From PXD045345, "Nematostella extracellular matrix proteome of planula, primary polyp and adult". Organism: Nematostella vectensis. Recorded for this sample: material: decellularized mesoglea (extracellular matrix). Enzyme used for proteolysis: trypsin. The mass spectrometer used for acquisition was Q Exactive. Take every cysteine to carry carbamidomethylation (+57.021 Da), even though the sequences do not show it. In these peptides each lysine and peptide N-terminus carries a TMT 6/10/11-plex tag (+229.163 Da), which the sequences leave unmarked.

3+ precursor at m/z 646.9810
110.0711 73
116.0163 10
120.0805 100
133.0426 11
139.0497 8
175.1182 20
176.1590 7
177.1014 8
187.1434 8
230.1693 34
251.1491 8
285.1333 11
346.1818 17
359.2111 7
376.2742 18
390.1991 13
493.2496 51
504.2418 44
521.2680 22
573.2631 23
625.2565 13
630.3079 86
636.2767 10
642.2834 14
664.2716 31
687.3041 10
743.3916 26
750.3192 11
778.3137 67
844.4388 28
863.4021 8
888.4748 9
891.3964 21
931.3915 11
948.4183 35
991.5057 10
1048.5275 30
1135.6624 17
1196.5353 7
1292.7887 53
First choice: CNCNLGFTLHFNGR
How sure: 0.99
Modifications: only the fixed ones
Theoretical neutral mass: 1937.9192 Da
Intensity explained: 77%
Bond coverage: 12 of 13
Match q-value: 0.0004
Labelled peaks:
immonium H 110.0711
immonium F 120.0805
immonium C(cam) 133.0426
y1 175.1182
cleaved tag 230.1693
LH internal 251.1491
HF internal 285.1333
y3 346.1818
b1 390.1991
y4 493.2496
b2 504.2418
y5 630.3079
a3 636.2767
b3 664.2716
y6 743.3916
a4 750.3192
b4 778.3137
y7 844.4388
a5 863.4021
b5 891.3964
b6-NH3 931.3915
b6 948.4183
y8 991.5057
y9 1048.5275
b8 1196.5353